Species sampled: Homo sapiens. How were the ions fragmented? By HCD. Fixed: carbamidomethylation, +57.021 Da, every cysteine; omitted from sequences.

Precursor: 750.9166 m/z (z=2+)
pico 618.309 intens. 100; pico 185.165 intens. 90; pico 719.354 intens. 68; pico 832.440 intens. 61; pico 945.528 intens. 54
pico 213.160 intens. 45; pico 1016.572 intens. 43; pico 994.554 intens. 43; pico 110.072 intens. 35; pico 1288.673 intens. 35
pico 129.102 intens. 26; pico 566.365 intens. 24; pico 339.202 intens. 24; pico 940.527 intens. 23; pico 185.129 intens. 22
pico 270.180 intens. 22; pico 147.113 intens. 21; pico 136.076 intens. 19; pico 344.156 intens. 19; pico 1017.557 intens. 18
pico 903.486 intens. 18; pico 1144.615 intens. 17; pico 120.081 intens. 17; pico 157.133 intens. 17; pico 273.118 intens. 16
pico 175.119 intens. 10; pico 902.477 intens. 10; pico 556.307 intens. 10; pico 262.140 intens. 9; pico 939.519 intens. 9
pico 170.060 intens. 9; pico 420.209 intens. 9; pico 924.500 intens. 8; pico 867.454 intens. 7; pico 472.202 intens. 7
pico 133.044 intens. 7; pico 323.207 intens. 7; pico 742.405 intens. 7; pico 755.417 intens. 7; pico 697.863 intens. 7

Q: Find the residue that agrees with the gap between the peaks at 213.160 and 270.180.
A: The gap comes to 57.020. The residue that fits is glycine (G), residue mass 57.021.

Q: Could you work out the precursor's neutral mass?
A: Taking the proton mass 1.00728 off the m/z and then multiplying by 2 gives 1499.819 Da.

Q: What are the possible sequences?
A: VLGSQALLTPTSADK [near certain, 99%]

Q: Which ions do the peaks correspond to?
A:
147.11 y1 +K
262.14 y2 +D
420.21 y4 +SA
618.31 y6 +PT
719.35 y7 +T
832.44 y8 +L
945.53 y9 +L
1016.57 y10 +A
1144.62 y11 +Q
1288.67 y13 +GS
213.16 b2 +VL
270.18 b3 +G
556.31 b6 +SQA
129.10 y1-H2O
339.20 b4-H2O
185.17 a2
742.41 p-NH3++
157.13 internal-AL-CO
185.13 internal-AL
273.12 internal-GSQ
344.16 internal-GSQA
472.20 internal-PTSAD